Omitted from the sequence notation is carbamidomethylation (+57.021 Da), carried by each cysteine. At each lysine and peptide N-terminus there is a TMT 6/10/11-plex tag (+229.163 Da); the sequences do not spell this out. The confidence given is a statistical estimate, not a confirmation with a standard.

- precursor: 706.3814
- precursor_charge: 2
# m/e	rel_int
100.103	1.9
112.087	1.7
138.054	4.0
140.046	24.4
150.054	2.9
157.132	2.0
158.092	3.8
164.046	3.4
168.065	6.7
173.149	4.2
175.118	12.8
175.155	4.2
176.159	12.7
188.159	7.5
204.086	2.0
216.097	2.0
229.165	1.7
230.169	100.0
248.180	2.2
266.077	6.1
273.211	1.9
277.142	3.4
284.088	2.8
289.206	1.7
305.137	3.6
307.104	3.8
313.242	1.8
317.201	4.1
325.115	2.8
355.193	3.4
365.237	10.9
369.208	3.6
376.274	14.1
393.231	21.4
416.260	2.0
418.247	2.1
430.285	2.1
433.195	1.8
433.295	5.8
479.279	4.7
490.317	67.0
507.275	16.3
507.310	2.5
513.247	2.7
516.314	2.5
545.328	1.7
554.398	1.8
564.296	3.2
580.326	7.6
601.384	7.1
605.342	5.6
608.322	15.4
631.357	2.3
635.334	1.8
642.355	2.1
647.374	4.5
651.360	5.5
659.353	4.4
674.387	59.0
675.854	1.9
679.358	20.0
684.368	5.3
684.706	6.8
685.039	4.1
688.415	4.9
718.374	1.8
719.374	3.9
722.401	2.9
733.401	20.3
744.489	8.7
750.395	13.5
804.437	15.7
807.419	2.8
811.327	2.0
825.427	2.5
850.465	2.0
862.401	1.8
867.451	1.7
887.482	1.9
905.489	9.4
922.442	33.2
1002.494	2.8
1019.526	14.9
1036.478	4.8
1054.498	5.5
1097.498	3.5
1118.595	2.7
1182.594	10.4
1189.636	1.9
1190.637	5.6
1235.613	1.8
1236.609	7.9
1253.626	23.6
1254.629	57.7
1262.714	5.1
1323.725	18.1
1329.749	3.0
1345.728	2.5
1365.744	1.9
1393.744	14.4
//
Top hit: YNTAAGDGGK - 99%
Modifications: only the fixed ones; Calculated mass: 1410.7509 Da; Intensity explained: 48%; Bond coverage: 9 of 9; Source protein: Neurexin-4 (NEMVEDRAFT_v1g240263, A7RRW5); Protein positions: 948-957; Species: Nematostella vectensis; Precursor neutral mass: 1410.748 Da
Assigned peaks: 230.169 is tag ion, 490.317 is y(3), 922.442 is b(7), 393.231 is b(1), 733.401 is y(6), 679.358 is b(4), 507.275 is b(2), 804.437 is y(7), 608.322 is b(3), 1019.526 is y(9), 376.274 is y(1), 750.395 is b(5), 365.237 is a(1), 905.489 is y(8), 580.326 is a(3), 433.295 is y(2), 605.342 is y(4), 651.360 is a(4), 1036.478 is b(9), 479.279 is a(2), 722.401 is a(5), 1002.494 is y(9)-NH3, 807.419 is b(6), 887.482 is y(8)-H2O

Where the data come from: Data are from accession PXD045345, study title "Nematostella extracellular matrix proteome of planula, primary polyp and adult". The sample was obtained from Nematostella vectensis. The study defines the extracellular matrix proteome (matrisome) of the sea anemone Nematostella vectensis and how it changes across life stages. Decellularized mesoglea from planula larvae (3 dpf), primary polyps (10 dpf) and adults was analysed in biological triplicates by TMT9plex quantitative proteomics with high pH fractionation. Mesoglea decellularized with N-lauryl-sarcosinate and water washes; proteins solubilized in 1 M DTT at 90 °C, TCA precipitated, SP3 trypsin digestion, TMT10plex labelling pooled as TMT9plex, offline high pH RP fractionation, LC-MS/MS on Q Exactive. Recorded for this sample: material: decellularized mesoglea (extracellular matrix). Digestion protease: trypsin. The instrument used was Q Exactive.